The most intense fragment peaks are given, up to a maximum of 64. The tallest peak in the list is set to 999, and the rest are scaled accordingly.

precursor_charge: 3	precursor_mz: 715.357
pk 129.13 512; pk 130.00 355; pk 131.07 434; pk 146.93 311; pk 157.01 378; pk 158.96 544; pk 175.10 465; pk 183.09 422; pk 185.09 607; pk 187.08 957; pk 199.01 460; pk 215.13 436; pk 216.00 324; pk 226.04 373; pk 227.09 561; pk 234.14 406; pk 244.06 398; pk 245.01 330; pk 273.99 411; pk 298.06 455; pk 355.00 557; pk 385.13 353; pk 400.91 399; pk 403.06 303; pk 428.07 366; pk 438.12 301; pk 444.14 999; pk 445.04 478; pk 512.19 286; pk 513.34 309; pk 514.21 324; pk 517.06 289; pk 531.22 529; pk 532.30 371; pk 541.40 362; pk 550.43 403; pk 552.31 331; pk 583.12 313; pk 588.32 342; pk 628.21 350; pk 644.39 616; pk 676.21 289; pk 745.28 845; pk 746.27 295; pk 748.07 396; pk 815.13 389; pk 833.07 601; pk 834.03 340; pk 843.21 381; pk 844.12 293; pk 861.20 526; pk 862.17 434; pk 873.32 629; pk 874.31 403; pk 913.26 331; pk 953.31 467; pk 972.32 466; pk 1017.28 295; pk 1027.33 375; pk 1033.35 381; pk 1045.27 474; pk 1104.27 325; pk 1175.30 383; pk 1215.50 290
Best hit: EAERDM[Oxidation]LPSPEQTLSPLSK
Probability correct: 99%
Modified residues: oxidation on M6 | Elemental formula: C90H150N24O34S | Theoretical neutral mass: 2143.0467 Da | Share of listed intensity explained: 30% | Cleavages seen: 11 of 18 | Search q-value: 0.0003 | Protein match: Cordon-bleu protein-like 1 (COBLL1, Q53SF7) | Protein's organism: Homo sapiens | Residues whose order the peaks leave open: E1-A2, E3-M6, P8-S9, P10-E11, P16-L17
Annotated peaks: 146.93 [y1]; 234.14 [y2]; 444.14 [y4]; 531.22 [y5]; 550.43 [y10(2+)]; 583.12 [b5-18]; 644.39 [y6]; 745.28 [y7]; 746.27 [y7 iso1]; 748.07 [b6]; 843.21 [b7-18]; 861.20 [b7]; 873.32 [y8]; 874.31 [y8 iso1]; 972.32 [y17(2+)]; 1017.28 [a9]; 1045.27 [b9]

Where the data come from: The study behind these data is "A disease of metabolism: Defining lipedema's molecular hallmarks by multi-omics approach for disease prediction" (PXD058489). Biological source: Homo sapiens. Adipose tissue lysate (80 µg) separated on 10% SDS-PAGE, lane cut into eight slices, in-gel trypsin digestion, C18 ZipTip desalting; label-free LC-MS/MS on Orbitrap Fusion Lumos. Proteins were digested with trypsin. Recorded on Orbitrap Fusion Lumos. Expect fragment mass errors of up to 0.5 m/z.